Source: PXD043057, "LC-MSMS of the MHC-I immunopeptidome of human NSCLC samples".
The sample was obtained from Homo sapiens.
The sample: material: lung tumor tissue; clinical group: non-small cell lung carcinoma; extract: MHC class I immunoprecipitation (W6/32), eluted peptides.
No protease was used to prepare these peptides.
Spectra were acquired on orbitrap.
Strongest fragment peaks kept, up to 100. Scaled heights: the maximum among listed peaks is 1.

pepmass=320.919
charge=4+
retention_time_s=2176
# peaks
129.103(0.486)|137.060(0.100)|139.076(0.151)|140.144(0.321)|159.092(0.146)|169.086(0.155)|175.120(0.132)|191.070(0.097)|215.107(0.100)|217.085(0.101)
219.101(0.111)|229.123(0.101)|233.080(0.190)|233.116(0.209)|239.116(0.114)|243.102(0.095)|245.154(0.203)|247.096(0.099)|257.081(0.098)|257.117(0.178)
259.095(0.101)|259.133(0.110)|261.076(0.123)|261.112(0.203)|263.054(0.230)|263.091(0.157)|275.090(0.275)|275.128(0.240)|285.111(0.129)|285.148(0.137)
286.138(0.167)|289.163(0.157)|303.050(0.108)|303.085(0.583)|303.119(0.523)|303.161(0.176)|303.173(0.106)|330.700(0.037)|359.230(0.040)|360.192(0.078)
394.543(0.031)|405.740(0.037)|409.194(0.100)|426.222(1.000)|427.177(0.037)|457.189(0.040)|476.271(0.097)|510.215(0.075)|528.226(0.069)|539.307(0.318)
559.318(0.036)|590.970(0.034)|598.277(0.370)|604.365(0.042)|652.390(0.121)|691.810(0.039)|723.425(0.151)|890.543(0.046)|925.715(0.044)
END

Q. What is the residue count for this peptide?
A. 11 residues in total.

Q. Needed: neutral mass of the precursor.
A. By the relation M = (m/z − 1.00728) × 4, M is 1279.647 Da.

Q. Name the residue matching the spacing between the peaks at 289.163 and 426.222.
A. Delta = 137.059; match: histidine (H) (residue mass 137.059).

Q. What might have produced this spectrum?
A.
#1 TTHSMALIHNR (very high)

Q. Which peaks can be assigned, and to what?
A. 175.120: y1 | 289.163: y2 | 426.222: y3 | 539.307: y4 | 652.390: y5 | 723.425: y6 | 360.192: y9(3+) | 409.194: y3-17 | 427.177: HSMA internal | 457.189: THSM internal

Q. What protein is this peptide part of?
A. DNA replication licensing factor MCM4 (MCM4, P33991), residues 333 to 343.